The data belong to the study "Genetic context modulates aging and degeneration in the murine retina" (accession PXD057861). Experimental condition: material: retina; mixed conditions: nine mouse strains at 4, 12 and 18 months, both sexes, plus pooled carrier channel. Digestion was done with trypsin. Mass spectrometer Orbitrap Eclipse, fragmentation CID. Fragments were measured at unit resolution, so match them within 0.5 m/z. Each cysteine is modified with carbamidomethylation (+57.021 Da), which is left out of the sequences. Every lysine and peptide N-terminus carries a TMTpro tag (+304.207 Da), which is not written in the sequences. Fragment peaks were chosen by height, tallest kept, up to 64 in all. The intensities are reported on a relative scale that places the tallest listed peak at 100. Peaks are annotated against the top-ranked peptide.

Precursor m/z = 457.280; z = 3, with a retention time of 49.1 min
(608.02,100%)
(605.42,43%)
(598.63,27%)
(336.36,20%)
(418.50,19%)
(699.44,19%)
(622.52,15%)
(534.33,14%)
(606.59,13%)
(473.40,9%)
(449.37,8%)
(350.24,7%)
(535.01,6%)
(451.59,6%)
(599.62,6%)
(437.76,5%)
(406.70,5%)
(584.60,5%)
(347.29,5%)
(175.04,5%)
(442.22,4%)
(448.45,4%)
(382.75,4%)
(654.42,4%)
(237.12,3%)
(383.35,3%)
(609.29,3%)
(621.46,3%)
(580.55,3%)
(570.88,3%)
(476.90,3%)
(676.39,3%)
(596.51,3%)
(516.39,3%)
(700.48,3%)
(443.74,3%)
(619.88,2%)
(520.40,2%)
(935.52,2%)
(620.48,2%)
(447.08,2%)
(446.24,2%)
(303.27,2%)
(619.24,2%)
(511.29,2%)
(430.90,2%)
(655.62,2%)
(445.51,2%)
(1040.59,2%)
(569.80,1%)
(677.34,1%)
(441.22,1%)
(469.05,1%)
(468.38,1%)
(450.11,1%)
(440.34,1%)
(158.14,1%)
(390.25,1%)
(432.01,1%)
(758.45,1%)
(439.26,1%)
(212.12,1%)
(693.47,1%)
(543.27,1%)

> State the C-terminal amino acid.
Arginine, symbol R.

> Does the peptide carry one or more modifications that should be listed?
No, none.

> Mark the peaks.
175.04 [y1]; 473.40 [y4]; 237.12 [y4^2+]; 699.44 [y6]; 350.24 [y6^2+]; 476.90 [y8^2+]; 418.50 [b1]; 336.36 [b3^2+]; 449.37 [b5^2+]; 534.33 [b7^2+]; 598.63 [b8^2+]; 654.42 [b3-17]; 451.59 [precursor-18^3+]; 655.62 [b3-17 isotope]; 700.48 [y6 isotope]

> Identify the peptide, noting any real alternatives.
* LPRPEGLQR | high, 98%